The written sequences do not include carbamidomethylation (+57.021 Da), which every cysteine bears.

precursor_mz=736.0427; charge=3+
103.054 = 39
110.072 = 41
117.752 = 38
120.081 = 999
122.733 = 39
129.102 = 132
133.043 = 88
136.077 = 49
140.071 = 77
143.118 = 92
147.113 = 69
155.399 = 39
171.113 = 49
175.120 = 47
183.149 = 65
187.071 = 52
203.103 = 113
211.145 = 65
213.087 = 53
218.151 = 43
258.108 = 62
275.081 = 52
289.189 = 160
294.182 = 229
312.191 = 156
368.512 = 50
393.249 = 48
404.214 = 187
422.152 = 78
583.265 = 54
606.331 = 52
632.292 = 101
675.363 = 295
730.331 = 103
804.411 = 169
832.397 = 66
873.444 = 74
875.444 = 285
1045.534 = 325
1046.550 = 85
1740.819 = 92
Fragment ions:
y1 +K 147.113
y2 +A 218.151
y3 +A 289.189
y4 +D 404.214
y7 +GTL 675.363
y8 +E 804.411
y9 +A 875.444
y11 +GL 1045.534
y1-H2O 129.102
b2-H2O 213.087
a2 203.103
internal-GL-CO 143.118
internal-GL 171.113
internal-PL-CO 183.149
internal-EG 187.071
internal-PL 211.145
internal-AEG 258.108
internal-CN 275.081
internal-TPL-H2O 294.182
internal-TPL 312.191
internal-CNF 422.152
Imm-F 120.081
Imm-C(cam) 133.043
Best candidate: ETPLTVCNFVGLAEGTLDAAK (0.90)
PTMs: only the fixed ones; Mass error: +3.4 ppm; Matched intensity: 78%; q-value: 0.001; From protein: peptidylprolyl isomerase (TPE_2774, S6A5C3); Position in protein: 70-90

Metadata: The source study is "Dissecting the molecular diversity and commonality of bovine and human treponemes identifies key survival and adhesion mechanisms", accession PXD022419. The sample: organism: Treponema pedis; material: cell pellet. Protease for the digest: trypsin. The experiment used Q Exactive as its mass spectrometer.